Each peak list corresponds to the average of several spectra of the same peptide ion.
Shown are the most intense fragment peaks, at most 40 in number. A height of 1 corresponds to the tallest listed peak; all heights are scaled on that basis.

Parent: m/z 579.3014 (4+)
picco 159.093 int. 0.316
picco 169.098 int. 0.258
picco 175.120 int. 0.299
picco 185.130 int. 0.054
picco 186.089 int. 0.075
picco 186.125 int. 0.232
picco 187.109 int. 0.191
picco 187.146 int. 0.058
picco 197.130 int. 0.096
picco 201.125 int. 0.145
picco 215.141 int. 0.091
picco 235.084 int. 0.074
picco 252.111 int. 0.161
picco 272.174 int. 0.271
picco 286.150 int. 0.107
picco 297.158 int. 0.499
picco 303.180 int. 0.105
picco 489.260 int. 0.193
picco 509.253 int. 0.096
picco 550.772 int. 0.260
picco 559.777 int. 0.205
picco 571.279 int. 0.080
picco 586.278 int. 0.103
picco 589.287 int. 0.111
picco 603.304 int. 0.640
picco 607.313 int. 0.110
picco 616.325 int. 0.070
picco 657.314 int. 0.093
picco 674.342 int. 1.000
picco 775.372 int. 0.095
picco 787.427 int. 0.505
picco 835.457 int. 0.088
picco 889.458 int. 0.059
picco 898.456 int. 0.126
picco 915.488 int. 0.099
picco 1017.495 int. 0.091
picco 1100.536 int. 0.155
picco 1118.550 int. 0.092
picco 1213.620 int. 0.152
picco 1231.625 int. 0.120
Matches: {"NHLSHWLETLPAQIANWQR": "confident"}
Modified residues: none
Formula: C105H156N32O28
Calculated mass: 2313.1767 Da
Protein: tRNA U34 carboxymethyltransferase (cmoB, P76291)
Location: 14-32
Taxon: Escherichia coli
Order taken from the database: N1-H2, L3-H5, L7-E8, P11-A12
Assigned peaks:
imm. W 159.093
int(PA) 169.098
y1 175.120
int(IA) 185.130
int(AN) 186.089
int(TL-CO) 187.146
int(TL-H2O) 197.130
int(LS) 201.125
int(TL) 215.141
b2-NH3 235.084
b2 252.111
y2-NH3 286.150
int(PAQ) 297.158
y2 303.180
y3 489.260
b8++ 509.253
b9-H2O++ 550.772
b9++ 559.777
b5-H2O 571.279
y4-NH3 586.278
b5 589.287
y4 603.304
b10-H2O++ 607.313
b10++ 616.325
y5-NH3 657.314
y5 674.342
b6 775.372
y6 787.427
y7-NH3 898.456
y7 915.488
b8 1017.495
b9-H2O 1100.536
b9 1118.550
b10-H2O 1213.620
b10 1231.625

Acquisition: Species sampled: Escherichia coli. Fragmentation was done with HCD.